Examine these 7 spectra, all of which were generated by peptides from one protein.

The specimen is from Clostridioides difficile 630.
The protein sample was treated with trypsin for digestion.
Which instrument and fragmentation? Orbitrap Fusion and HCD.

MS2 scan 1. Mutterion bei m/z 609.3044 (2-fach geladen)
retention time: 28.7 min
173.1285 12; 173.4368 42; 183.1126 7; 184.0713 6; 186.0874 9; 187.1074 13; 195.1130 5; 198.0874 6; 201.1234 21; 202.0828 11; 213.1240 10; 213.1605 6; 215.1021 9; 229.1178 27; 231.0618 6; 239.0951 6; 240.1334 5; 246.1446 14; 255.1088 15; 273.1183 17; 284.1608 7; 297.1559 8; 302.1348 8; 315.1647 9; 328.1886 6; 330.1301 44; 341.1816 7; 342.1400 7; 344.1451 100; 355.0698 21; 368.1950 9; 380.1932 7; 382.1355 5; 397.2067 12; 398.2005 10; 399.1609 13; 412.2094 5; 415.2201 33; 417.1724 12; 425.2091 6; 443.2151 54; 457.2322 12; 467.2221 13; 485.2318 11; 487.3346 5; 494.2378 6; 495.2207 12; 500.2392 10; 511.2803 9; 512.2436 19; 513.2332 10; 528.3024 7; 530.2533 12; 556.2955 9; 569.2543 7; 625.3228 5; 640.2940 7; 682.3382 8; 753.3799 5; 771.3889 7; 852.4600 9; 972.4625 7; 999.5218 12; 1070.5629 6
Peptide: IDDVLGSANSIN
Conf.: confident
Matched peaks: 201.1234 (a2), 229.1178 (b2), 246.1446 (y2), 255.1088 (internal SAN-H2O), 273.1183 (internal SAN), 315.1647 (y3-H2O), 328.1886 (internal DVL), 330.1301 (internal DDV), 344.1451 (b3), 415.2201 (a4), 443.2151 (b4), 528.3024 (a5), 556.2955 (b5), 682.3382 (b7-H2O), 753.3799 (b8-H2O), 771.3889 (b8), 972.4625 (b10)

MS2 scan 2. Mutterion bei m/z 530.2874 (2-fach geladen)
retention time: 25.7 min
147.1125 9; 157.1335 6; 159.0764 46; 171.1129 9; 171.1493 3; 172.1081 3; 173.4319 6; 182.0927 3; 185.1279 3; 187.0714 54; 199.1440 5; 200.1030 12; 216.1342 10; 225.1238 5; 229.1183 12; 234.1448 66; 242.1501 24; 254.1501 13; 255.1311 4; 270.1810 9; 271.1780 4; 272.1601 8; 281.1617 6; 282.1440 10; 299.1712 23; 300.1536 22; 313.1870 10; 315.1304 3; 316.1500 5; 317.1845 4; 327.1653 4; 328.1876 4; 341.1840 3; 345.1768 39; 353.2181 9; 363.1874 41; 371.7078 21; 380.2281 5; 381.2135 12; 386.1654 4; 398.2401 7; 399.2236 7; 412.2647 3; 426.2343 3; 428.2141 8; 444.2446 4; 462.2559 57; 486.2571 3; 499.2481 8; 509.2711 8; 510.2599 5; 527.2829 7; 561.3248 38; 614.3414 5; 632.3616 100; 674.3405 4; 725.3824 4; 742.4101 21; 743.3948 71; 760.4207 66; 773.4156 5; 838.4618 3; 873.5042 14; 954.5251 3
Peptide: DAIQAVVESK
Conf.: confident
Matched peaks: 147.1125 (y1), 157.1335 (internal AI-CO), 159.0764 (a2), 171.1129 (internal AV), 171.1493 (internal VV-CO), 172.1081 (internal QA-CO), 185.1279 (internal AI), 187.0714 (b2), 199.1440 (internal VV), 200.1030 (internal QA), 216.1342 (y2-H2O), 229.1183 (internal VE), 234.1448 (y2), 242.1501 (internal IQ), 270.1810 (internal AVV), 272.1601 (a3), 282.1440 (b3-H2O), 299.1712 (internal QAV), 300.1536 (b3), 313.1870 (internal AIQ), 316.1500 (internal VES), 328.1876 (internal VVE), 345.1768 (y3-H2O), 363.1874 (y3), 371.7078 (y7-H2O 2+), 398.2401 (internal QAVV), 399.2236 (internal AVVE), 428.2141 (b4), 444.2446 (y4-H2O), 462.2559 (y4), 499.2481 (b5), 561.3248 (y5), 632.3616 (y6), 742.4101 (y7-H2O), 743.3948 (y7-NH3), 760.4207 (y7), 873.5042 (y8)

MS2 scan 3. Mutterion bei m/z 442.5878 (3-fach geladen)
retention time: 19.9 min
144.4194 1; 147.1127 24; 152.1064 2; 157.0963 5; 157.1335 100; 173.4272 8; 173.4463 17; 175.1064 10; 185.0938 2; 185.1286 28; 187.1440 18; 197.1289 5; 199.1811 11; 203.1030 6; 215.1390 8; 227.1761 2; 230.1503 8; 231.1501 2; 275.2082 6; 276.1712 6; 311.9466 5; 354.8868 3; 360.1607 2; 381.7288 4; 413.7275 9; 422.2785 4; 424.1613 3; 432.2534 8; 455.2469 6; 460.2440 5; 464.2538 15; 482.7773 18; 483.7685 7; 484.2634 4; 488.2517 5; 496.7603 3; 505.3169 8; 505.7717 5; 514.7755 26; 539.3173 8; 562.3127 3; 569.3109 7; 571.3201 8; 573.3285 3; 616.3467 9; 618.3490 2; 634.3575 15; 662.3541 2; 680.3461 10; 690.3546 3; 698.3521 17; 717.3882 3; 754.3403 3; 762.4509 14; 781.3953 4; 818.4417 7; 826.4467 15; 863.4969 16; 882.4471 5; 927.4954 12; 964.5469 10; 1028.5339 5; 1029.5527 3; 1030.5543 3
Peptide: ALITTKEM(+15.99)FKK
Conf.: confident
Matched peaks: 147.1127 (y1), 157.1335 (a2), 175.1064 (internal TT-CO), 185.0938 (internal TT-H2O), 185.1286 (b2), 187.1440 (internal IT-CO), 197.1289 (internal IT-H2O), 199.1811 (internal LI-CO), 203.1030 (internal TT), 215.1390 (internal IT), 227.1761 (internal LI), 230.1503 (internal TK), 275.2082 (y2), 276.1712 (internal FK), 381.7288 (y6-CH4SO 2+), 413.7275 (y6 2+), 422.2785 (y3), 432.2534 (y7-CH4SO 2+), 455.2469 (y7-H2O 2+), 464.2538 (y7 2+), 482.7773 (y8-CH4SO 2+), 505.3169 (y4-CH4SO), 505.7717 (y8-H2O 2+), 514.7755 (y8 2+), 539.3173 (y9-CH4SO 2+), 562.3127 (y9-H2O 2+), 569.3109 (y4), 571.3201 (y9 2+), 634.3575 (y5-CH4SO), 680.3461 (y5-H2O), 698.3521 (y5), 762.4509 (y6-CH4SO), 826.4467 (y6), 863.4969 (y7-CH4SO), 927.4954 (y7), 964.5469 (y8-CH4SO), 1028.5339 (y8)

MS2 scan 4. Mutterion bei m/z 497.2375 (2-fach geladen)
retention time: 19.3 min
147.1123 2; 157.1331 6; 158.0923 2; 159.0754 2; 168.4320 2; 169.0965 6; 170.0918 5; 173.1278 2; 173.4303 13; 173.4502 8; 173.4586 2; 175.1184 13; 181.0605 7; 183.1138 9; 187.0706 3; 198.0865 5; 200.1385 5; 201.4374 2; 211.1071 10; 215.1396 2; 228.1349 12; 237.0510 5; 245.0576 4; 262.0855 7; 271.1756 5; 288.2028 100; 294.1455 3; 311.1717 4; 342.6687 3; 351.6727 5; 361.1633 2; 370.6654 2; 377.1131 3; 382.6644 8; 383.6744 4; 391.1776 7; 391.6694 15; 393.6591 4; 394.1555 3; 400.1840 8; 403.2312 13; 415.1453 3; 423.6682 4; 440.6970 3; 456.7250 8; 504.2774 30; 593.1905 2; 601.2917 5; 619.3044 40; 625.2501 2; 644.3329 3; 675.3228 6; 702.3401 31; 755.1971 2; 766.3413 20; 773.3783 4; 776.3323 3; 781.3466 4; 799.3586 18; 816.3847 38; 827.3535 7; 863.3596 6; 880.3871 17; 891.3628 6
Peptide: INM(+15.99)DTDLR
Conf.: confident
Matched peaks: 158.0923 (y1-NH3), 175.1184 (y1), 200.1385 (a2), 211.1071 (b2-NH3), 228.1349 (b2), 262.0855 (internal NM(+15.99)), 271.1756 (y2-NH3), 288.2028 (y2), 311.1717 (b3-CH4SO), 351.6727 (y6-CH4SO 2+), 377.1131 (internal NM(+15.99)D), 383.6744 (y6 2+), 403.2312 (y3), 440.6970 (y7 2+), 504.2774 (y4), 601.2917 (y5-H2O), 619.3044 (y5), 702.3401 (y6-CH4SO), 766.3413 (y6), 816.3847 (y7-CH4SO), 863.3596 (y7-NH3), 880.3871 (y7)

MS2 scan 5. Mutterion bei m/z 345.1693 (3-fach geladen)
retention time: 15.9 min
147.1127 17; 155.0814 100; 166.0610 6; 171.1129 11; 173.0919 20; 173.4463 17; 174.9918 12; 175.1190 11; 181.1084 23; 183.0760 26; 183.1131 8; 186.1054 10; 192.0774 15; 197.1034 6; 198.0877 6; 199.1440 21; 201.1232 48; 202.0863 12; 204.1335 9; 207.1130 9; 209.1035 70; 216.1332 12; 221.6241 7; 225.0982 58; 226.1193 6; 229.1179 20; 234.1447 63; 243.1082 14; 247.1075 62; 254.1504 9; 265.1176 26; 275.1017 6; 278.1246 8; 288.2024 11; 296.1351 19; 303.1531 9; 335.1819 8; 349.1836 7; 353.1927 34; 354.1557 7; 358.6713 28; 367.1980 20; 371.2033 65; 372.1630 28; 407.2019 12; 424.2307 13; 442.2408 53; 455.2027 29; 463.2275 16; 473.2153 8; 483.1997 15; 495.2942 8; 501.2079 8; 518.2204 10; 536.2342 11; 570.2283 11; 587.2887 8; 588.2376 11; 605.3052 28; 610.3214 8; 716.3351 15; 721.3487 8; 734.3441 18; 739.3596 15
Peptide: EAVEYAHSK
Conf.: confident
Matched peaks: 147.1127 (y1), 173.0919 (a2), 183.0760 (b2-H2O), 186.1054 (y3 2+), 216.1332 (y2-H2O), 221.6241 (y4 2+), 234.1447 (y2), 278.1246 (internal AHS-H2O), 296.1351 (internal AHS), 303.1531 (y5 2+), 353.1927 (y3-H2O), 358.6713 (y6-H2O 2+), 371.2033 (y3), 424.2307 (y4-H2O), 442.2408 (y4), 501.2079 (internal EYAH), 587.2887 (y5-H2O), 605.3052 (y5), 716.3351 (y6-H2O), 734.3441 (y6)

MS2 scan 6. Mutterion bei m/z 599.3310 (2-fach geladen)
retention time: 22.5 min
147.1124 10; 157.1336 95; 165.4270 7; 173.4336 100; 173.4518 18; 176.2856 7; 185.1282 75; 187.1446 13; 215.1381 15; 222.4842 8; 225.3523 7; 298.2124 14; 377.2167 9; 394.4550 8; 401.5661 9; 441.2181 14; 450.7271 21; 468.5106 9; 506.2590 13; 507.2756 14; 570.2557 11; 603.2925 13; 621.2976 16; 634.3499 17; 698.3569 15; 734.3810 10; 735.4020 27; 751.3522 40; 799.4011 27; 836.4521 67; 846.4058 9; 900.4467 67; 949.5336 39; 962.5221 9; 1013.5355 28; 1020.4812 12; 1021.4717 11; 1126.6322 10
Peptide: ALITTKEM(+15.99)FK
Conf.: confident
Matched peaks: 147.1124 (y1), 157.1336 (a2), 185.1282 (b2), 187.1446 (internal IT-CO), 215.1381 (internal IT), 298.2124 (b3), 377.2167 (y3-CH4SO), 441.2181 (y3), 450.7271 (y7 2+), 506.2590 (y4-CH4SO), 507.2756 (y8 2+), 570.2557 (y4), 698.3569 (y5), 735.4020 (y6-CH4SO), 799.4011 (y6), 836.4521 (y7-CH4SO), 900.4467 (y7), 949.5336 (y8-CH4SO), 1013.5355 (y8), 1126.6322 (y9)

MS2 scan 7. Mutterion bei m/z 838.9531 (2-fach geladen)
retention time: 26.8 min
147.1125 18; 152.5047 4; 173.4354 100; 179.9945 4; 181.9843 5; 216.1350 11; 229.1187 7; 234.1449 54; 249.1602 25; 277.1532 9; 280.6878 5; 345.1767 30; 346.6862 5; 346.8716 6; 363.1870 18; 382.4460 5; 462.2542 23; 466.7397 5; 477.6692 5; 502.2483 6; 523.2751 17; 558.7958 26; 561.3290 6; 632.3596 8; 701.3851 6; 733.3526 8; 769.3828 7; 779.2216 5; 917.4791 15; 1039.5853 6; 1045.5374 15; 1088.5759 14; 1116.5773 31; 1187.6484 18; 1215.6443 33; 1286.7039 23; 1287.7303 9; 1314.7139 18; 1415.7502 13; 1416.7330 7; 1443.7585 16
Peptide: YIGAGRDAIQAVVESK
Conf.: confident
Matched peaks: 147.1125 (y1), 216.1350 (y2-H2O), 229.1187 (internal VE), 234.1449 (y2), 249.1602 (a2), 277.1532 (b2), 345.1767 (y3-H2O), 363.1870 (y3), 462.2542 (y4), 523.2751 (b10 2+), 558.7958 (b11 2+), 561.3290 (y5), 632.3596 (y6), 733.3526 (b7), 917.4791 (b9), 1045.5374 (b10), 1088.5759 (a11), 1116.5773 (b11), 1187.6484 (a12), 1215.6443 (b12), 1314.7139 (b13), 1443.7585 (b14)

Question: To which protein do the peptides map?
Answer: Fructose-1,6-bisphosphate aldolase (fba, Q188J1).

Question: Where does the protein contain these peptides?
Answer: ALITTKEMFK (2-11), ALITTKEMFKK (2-12), EAVEYAHSK (119-127), INMDTDLR (251-258), YIGAGRDAIQAVVESK (281-296), DAIQAVVESK (287-296), IDDVLGSANSIN (297-308).

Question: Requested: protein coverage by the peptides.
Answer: In residues: 56 of 308, or 18%.